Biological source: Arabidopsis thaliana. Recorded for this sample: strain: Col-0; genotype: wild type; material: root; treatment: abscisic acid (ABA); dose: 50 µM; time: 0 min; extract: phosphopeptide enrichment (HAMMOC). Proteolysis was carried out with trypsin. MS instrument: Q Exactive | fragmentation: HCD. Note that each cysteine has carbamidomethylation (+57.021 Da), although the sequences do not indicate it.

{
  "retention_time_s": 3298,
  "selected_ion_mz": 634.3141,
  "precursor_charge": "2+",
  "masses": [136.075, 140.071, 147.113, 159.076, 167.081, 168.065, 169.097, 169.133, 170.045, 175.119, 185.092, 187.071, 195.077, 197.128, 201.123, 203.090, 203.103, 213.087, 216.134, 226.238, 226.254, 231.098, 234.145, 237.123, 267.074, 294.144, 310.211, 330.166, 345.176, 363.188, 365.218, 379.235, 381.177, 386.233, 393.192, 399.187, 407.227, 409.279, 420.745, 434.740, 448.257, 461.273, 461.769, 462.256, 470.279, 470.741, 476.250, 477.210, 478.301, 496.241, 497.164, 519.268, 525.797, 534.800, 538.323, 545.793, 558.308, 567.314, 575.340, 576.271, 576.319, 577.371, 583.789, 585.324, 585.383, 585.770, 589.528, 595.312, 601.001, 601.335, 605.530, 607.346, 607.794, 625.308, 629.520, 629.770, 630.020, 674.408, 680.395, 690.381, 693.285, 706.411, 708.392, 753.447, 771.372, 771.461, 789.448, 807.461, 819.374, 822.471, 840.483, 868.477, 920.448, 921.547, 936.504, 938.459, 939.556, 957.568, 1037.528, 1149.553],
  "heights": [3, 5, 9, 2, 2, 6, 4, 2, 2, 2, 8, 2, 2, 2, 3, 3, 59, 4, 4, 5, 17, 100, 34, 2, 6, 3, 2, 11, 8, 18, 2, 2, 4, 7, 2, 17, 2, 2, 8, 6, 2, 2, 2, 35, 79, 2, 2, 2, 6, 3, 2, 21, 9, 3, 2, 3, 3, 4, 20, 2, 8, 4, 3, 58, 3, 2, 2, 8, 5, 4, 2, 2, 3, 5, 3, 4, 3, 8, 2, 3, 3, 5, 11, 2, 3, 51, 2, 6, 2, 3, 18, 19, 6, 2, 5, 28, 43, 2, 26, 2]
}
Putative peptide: TEVS[Phospho]PVIVESK
Est. probability: 99%
Other candidates: nothing close
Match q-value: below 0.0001 | Observed mass: 1266.614 Da
Labelled peaks:
ion	m/z
y1+	147.113
internal PV-CO	169.133
internal PV	197.128
a2+	203.103
b2-H2O+	213.087
y2-H2O+	216.134
b2+	231.098
y2+	234.145
internal VS[Phospho]	267.074
internal PVI	310.211
b3+	330.166
y3-H2O+	345.176
y3+	363.188
y7++	386.233
b4-H3PO4+	399.187
internal PVIV	409.279
y8-H3PO4++	420.745
y4+	462.256
y9-H3PO4++	470.279
internal S[Phospho]PVI	477.210
b5-H3PO4+	496.241
b4+	497.164
y9++	519.268
y10-H3PO4++	534.800
internal PVIVE	538.323
y5-NH3+	558.308
y5+	575.340
y10++	583.789
precursor-H3PO4++	585.324
b6-H3PO4+	595.312
precursor-H2O++	625.308
y6+	674.408
b6+	693.285
b7-H3PO4+	708.392
y7-H2O+	753.447
y7+	771.461
b8-H3PO4+	807.461
y8-H3PO4+	840.483
y8-H2O+	920.448
b9-H3PO4+	936.504
y8+	938.459
y9-H3PO4+	939.556
y9+	1037.528
y10-NH3+	1149.553